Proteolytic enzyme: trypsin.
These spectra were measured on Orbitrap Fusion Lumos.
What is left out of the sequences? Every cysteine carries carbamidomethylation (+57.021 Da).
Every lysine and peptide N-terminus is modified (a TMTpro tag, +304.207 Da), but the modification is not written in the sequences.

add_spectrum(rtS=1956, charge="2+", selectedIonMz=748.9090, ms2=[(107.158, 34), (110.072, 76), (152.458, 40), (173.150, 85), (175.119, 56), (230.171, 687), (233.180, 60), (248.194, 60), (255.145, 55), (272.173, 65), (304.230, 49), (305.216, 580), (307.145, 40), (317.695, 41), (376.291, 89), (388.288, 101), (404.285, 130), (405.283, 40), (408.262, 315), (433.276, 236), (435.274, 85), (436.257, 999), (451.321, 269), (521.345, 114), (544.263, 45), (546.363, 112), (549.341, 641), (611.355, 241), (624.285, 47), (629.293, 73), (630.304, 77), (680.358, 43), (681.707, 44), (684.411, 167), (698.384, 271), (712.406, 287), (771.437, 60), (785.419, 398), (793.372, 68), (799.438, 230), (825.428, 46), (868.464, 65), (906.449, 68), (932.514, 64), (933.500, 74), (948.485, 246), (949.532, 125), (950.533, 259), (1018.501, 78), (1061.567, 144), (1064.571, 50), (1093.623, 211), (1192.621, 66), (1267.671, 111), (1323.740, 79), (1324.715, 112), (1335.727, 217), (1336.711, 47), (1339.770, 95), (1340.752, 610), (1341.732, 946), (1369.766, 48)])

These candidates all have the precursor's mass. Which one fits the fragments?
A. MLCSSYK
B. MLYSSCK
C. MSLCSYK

B

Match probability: 99%
Annotated peaks: y1 (451.321), y2 (611.355), y3 (698.384), y4 (785.419), y5 (948.485), y6 (1061.567), b1 (436.257), b2 (549.341), b3 (712.406), b4 (799.438), b5-H2O (868.464), a1 (408.262), a2 (521.345), a3 (684.411), intact tag (305.216)